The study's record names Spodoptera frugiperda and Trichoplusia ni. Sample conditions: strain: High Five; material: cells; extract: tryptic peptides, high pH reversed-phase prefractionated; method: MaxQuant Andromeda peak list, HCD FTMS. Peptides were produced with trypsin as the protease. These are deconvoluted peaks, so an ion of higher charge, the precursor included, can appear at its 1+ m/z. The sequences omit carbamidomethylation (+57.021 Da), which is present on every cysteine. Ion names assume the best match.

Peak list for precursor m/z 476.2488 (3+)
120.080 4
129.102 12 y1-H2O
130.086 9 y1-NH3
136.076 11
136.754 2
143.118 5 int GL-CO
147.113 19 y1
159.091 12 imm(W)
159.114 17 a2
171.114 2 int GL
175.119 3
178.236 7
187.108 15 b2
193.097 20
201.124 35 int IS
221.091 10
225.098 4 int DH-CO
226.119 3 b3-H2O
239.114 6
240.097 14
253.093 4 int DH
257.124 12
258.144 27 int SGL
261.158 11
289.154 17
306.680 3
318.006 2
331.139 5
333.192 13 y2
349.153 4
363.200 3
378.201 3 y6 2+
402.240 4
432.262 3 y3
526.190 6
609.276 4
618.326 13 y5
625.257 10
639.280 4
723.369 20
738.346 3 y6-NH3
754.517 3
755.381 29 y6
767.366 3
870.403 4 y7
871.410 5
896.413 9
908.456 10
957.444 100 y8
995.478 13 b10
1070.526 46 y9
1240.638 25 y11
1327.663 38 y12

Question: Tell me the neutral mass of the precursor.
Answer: Taking the proton mass 1.00728 off the m/z and then multiplying by 3 gives 1425.725 Da.

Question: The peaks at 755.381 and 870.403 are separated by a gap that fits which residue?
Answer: The separation is 115.022, consistent with aspartate (D) at residue mass 115.027.

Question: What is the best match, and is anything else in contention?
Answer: {"VSGLISDHGEVWK": "99%"}

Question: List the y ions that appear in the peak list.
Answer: y1, y2, y3, y5, y6, y7, y8, y9, y11 and y12.

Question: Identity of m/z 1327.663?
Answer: What appears at m/z 1327.663 is y12, namely the last 12 residues (SGLISDHGEVWK), charge 1+.